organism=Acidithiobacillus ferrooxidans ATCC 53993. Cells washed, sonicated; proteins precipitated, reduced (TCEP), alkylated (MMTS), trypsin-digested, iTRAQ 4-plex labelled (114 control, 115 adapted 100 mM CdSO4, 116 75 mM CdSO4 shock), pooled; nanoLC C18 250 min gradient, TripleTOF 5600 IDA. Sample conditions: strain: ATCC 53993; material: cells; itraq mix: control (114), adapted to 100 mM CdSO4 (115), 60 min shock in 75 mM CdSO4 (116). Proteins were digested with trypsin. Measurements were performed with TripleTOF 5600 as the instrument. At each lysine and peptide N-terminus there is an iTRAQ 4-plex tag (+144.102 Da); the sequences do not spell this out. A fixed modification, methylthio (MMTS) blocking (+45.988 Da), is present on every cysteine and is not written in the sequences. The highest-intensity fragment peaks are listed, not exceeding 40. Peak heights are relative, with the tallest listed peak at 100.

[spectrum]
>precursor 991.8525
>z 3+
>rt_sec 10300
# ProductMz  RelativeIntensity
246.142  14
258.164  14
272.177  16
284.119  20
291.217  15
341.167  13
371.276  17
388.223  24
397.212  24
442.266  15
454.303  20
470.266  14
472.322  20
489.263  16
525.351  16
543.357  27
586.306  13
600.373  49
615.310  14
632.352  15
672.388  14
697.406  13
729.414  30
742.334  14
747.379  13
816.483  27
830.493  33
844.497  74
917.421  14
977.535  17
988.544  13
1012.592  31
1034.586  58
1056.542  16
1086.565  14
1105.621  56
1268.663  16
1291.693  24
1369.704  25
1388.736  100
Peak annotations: y14 1388.74; b7 844.50; y10 1034.59; y11 1105.62; b5 600.37; y8 830.49; b9 1012.59; b4 543.36; y13 1291.69; b3 472.32; b3-H2O 454.30; int. EPG 284.12; b2 371.28; b4-H2O 525.35; y21-H2O(2+) 1056.54
Possible sequences:
1. LLTAGPFPAIDSEEPGEAGFTGSLIIAR [high, 90%]
Theoretical neutral mass: 2972.5617 Da
Mass error: -8.7 ppm
Bond coverage: 11 of 27